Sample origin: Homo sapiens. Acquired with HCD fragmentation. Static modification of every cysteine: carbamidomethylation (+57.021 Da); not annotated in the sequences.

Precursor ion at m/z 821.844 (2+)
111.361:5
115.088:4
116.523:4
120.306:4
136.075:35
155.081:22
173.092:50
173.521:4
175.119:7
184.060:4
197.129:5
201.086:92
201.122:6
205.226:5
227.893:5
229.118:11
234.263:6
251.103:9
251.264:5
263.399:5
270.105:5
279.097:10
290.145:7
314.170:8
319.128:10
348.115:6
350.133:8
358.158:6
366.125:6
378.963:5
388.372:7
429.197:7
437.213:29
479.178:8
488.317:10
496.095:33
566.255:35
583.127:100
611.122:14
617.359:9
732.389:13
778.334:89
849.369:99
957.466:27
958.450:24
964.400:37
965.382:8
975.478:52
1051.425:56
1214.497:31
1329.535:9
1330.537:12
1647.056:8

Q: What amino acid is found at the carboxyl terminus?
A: Aspartate, D.

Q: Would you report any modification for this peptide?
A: The answer is no.

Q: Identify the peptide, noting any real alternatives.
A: AEIDYSDAPDEFRD
Reliability: confident

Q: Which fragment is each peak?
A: 290.15 [y2 +RD], 437.21 [y3 +F], 566.26 [y4 +E], 778.33 [y6 +PD], 849.37 [y7 +A], 964.40 [y8 +D], 1051.43 [y9 +S], 1214.50 [y10 +Y], 201.09 [b2 +AE], 314.17 [b3 +I], 429.20 [b4 +D], 173.09 [a2], 201.12 [int(ID-CO)], 229.12 [int(ID)], 251.10 [int(YS)], 279.10 [int(DY)], 358.16 [int(EID)], 136.08 [imm Y]

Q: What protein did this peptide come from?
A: Ubiquitin conjugation factor E4 B (UBE4B, O95155), residues 1221 to 1234.